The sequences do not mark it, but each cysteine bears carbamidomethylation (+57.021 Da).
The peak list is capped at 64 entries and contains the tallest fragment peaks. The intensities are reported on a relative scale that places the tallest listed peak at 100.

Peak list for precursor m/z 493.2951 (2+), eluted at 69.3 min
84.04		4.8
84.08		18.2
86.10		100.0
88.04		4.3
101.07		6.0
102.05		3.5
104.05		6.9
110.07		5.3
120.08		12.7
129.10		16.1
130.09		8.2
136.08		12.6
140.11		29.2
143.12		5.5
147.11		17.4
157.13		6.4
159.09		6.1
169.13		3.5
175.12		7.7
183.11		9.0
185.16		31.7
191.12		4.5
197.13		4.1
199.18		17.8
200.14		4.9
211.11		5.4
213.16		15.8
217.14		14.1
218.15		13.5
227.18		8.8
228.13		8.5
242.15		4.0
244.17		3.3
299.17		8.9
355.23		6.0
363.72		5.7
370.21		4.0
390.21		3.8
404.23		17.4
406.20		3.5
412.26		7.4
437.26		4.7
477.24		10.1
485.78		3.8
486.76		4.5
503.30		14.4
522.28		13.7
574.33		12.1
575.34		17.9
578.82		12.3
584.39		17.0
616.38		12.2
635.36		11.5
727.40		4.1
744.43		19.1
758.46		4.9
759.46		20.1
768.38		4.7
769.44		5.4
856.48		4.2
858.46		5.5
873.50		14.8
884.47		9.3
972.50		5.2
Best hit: LNK(+56.03)AVWAK
Reliability: 90%
Calculated mass: 984.5757 Da
Precursor mass error: -0.0 ppm
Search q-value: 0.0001
Protein match: Large ribosomal subunit protein eL31 (RPL31, P62899)
Protein's organism: Homo sapiens
Measured neutral mass: 984.576 Da
Interpreted peaks: {"147.11": "y1", "218.15": "y2", "404.23": "y3", "503.30": "y4", "574.33": "y5", "758.46": "y6", "228.13": "b2", "412.26": "b3", "242.15": "b4²⁺", "129.10": "y1-H2O", "130.09": "y1-NH3", "211.11": "b2-NH3", "200.14": "a2", "355.23": "K(+56.03)AV internal", "370.21": "NK(+56.03)A internal", "84.08": "immonium K-NH3", "86.10": "immonium L/I", "159.09": "immonium W"}

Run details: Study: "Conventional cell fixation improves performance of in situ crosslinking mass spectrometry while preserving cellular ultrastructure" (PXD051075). The study covers Escherichia coli and Homo sapiens. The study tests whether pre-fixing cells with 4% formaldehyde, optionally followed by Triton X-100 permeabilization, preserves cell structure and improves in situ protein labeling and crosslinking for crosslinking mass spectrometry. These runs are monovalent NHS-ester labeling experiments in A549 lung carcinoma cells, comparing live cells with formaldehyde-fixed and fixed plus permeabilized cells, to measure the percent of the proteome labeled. Sample details: strain: A549; material: cells; treatment: 4% formaldehyde fixation; dose: 1 mM labeling reagent; time: 30 min labeling; medium: Ham's F-12K with 10% FBS. Protease: trypsin. MS/MS on Orbitrap Eclipse, fragmentation by HCD.